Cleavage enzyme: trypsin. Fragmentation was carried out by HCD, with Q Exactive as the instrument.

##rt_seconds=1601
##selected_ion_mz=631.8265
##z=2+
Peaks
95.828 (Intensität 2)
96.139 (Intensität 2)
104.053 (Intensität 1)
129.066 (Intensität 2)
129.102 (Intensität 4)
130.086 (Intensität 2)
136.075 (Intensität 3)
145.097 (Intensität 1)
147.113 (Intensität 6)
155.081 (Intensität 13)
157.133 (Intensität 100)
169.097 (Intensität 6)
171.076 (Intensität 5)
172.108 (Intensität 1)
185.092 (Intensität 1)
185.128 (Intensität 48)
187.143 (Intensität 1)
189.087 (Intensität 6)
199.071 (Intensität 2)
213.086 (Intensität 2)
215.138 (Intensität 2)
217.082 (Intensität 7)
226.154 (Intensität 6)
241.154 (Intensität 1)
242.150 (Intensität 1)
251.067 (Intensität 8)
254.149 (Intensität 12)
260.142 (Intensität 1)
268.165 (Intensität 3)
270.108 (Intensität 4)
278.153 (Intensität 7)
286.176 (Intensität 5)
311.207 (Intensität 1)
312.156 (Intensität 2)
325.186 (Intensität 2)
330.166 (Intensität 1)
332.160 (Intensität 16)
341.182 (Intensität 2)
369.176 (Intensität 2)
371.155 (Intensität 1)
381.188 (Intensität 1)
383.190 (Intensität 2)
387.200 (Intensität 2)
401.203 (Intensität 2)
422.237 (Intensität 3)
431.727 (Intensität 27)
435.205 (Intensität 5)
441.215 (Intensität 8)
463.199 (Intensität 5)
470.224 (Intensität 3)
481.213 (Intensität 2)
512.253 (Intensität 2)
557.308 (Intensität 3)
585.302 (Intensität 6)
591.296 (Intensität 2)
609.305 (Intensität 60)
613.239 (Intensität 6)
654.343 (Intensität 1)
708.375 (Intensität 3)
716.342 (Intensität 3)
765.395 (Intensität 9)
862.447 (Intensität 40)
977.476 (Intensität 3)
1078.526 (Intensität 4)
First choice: AITDPGVPAYMK
Est. probability: 0.99
Lower-ranked matches: nothing close
PTMs: none; Precursor mass error: +0.6 ppm; Share of listed intensity explained: 88%; Bonds covered: 10 of 11; Residues whose order the peaks leave open: A1-I2
Marked peaks: 104.053 is Imm-M; 129.102 is y1-H2O; 130.086 is y1-NH3; 136.075 is Imm-Y; 147.113 is y1; 155.081 is PG internal; 157.133 is a2; 169.097 is PA internal; 185.092 is DP-CO internal; 185.128 is b2; 187.143 is IT-CO internal; 189.087 is TD-CO internal; 199.071 is TD-H2O internal; 213.086 is DP internal; 215.138 is IT internal; 217.082 is TD internal; 254.149 is PGV internal; 260.142 is y2-H2O; 268.165 is b3-H2O; 270.108 is DPG internal; 278.153 is y2; 286.176 is b3; 312.156 is ITD-H2O internal; 325.186 is GVPA internal; 330.166 is ITD internal; 332.160 is PAY internal; 369.176 is DPGV internal; 371.155 is TDPG internal; 383.190 is b4-H2O; 401.203 is b4; 422.237 is PGVPA internal; 431.727 is y8 2+; 441.215 is y3; 463.199 is PAYM internal; 512.253 is y4; 585.302 is PGVPAY internal; 609.305 is y5; 654.343 is b7; 708.375 is y6; 765.395 is y7; 862.447 is y8; 977.476 is y9; 1078.526 is y10